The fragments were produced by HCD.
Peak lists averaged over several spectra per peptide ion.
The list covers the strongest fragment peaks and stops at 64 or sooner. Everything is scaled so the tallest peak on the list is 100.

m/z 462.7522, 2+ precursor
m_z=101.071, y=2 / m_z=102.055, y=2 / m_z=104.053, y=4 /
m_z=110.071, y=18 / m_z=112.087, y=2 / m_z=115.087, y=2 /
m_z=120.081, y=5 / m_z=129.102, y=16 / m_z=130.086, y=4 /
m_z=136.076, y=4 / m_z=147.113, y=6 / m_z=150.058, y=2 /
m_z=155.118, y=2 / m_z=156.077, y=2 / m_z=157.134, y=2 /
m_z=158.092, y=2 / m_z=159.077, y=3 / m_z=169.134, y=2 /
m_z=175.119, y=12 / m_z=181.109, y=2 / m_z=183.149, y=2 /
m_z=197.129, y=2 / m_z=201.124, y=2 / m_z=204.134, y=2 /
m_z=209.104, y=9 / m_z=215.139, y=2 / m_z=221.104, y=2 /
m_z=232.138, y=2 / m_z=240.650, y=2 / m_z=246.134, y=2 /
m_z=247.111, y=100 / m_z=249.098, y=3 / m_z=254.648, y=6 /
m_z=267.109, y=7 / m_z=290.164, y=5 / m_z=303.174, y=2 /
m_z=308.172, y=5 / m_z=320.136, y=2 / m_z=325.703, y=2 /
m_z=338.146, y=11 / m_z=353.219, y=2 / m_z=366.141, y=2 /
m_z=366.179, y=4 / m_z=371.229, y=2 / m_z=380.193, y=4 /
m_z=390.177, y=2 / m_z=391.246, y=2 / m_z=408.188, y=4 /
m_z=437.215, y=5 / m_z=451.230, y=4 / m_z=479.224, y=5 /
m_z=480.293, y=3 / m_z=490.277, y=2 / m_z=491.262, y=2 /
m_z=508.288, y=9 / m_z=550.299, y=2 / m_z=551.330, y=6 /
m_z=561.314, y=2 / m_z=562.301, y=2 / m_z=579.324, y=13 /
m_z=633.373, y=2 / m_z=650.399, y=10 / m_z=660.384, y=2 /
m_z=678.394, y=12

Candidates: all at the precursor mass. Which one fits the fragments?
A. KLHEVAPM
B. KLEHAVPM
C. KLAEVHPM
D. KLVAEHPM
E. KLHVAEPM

(B)
In terms of matched b and y ions, the counts are 5 for A, 8 for B, 3 for C, 3 for D and 3 for E.

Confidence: 0.99
Fragment matches: y1 150.06, y2 247.11, b3 371.23, b4 508.29, b4(2+) 254.65, b5 579.32, b5(2+) 290.16, b6 678.39, b3-18 353.22, b4-18 490.28, b4-17 491.26, b4-17(2+) 246.13, b5-18 561.31, b5-17 562.30, b6-18 660.38, a4 480.29, a5 551.33, a6 650.40, int(VP-28) 169.13, int(HA-28) 181.11, int(VP) 197.13, int(HA) 209.10, int(EH-18) 249.10, int(EH) 267.11, int(HAV) 308.17, int(EHA-18) 320.14, int(EHA) 338.15, int(LEH) 380.19, int(EHAV) 437.22, int(LEHA) 451.23, immonium E 102.06, immonium M 104.05, immonium H 110.07